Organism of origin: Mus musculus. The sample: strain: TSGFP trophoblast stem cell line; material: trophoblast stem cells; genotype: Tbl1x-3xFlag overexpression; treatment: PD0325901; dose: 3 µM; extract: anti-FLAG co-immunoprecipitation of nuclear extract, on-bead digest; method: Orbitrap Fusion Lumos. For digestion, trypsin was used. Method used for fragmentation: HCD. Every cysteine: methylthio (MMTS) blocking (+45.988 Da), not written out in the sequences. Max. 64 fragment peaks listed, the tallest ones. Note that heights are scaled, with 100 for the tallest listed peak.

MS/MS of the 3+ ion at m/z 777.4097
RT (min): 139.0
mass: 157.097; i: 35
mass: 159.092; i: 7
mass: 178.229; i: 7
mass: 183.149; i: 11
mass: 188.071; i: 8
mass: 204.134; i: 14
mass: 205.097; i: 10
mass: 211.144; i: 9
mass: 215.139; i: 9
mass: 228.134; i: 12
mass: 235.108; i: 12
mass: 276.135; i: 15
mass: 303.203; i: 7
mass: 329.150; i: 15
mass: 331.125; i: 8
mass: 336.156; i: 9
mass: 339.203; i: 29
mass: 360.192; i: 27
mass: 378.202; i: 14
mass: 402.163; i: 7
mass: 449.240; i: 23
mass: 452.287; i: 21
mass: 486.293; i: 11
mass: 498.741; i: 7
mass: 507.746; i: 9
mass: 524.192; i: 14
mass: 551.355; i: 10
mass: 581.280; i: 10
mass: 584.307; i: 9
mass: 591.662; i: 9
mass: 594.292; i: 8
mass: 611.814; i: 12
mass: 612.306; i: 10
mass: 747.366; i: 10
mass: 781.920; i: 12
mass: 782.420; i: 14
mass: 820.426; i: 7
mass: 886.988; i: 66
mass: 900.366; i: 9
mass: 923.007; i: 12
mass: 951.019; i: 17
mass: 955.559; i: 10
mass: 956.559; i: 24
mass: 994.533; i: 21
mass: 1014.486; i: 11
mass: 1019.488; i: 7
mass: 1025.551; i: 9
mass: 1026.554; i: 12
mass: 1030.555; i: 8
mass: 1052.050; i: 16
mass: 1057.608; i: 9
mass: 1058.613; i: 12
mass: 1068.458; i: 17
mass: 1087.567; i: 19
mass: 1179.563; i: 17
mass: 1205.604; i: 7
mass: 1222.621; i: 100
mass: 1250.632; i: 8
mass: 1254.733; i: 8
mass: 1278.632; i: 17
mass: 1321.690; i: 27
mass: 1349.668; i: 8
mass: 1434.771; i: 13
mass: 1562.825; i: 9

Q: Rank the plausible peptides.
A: GVADSGAPIQLVPFNREEFVGK (0.99)

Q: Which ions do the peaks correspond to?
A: 1222.62 -> y10, 886.99 -> y15^2, 157.10 -> b2, 339.20 -> internal-PIQ, 1321.69 -> y11, 994.53 -> y18^2, 452.29 -> internal-PIQL, 1087.57 -> y20^2, 951.02 -> y17^2, 1052.05 -> y19^2, 782.42 -> y13^2 M+1, 204.13 -> y2, 1434.77 -> y12, 228.13 -> b3, 781.92 -> y13^2, 611.81 -> y10^2, 183.15 -> internal-PI-CO, 551.36 -> internal-PIQLV, 211.14 -> internal-PI, 1562.83 -> y13, 331.13 -> internal-ADSG, 1205.60 -> y10-NH3, 303.20 -> y3

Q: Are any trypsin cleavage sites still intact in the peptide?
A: Missed cleavages: 1; C-terminal to R16.

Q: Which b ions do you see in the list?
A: b2 and b3.